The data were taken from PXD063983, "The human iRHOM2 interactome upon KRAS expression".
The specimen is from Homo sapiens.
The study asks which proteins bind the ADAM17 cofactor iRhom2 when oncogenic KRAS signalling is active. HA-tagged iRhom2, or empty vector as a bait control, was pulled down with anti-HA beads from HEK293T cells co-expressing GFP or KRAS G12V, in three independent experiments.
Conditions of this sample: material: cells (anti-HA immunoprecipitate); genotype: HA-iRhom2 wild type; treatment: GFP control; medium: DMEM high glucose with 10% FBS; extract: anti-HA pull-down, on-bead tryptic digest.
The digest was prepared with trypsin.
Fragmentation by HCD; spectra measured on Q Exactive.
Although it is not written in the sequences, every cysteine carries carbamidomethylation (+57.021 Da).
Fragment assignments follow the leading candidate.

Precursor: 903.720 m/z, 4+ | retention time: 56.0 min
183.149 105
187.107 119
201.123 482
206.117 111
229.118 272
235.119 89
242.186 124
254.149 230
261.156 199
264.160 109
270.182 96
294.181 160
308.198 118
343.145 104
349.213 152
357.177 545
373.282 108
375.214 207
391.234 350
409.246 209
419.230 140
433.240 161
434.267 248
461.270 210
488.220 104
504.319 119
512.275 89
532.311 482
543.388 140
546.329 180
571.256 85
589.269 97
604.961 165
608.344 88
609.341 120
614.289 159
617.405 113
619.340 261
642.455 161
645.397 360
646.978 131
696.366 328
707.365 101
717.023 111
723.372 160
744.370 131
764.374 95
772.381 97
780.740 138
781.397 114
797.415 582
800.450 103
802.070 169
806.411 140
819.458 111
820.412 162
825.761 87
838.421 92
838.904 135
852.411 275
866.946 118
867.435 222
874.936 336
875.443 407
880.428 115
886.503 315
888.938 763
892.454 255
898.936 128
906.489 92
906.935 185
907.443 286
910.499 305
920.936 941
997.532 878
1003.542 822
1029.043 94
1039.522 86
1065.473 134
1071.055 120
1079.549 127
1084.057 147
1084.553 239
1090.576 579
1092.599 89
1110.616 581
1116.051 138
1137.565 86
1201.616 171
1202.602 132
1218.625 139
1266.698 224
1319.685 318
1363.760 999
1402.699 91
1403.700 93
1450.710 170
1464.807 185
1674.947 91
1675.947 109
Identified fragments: 254.149 -> int(PGV), 270.182 -> int(GVL), 308.198 -> int(PPL), 375.214 -> b(3), 409.246 -> int(PPLT), 512.275 -> b(4), 609.341 -> y(5), 614.289 -> b(15)^3+, 696.366 -> y(6), 797.415 -> y(7), 886.503 -> y(17)^2+, 910.499 -> y(8), 997.532 -> y(9), 1084.553 -> b(29)^3+, 1092.599 -> y(10)-18, 1110.616 -> y(10), 1266.698 -> y(12), 1363.760 -> y(13), 1464.807 -> y(14), 1674.947 -> y(16), 1675.947 -> y(16) isotope
Likeliest peptide: AFRHPEEM(diox)DRPHAPHPPLTPGVLSLTSFTSVR
Confidence: very low, 35%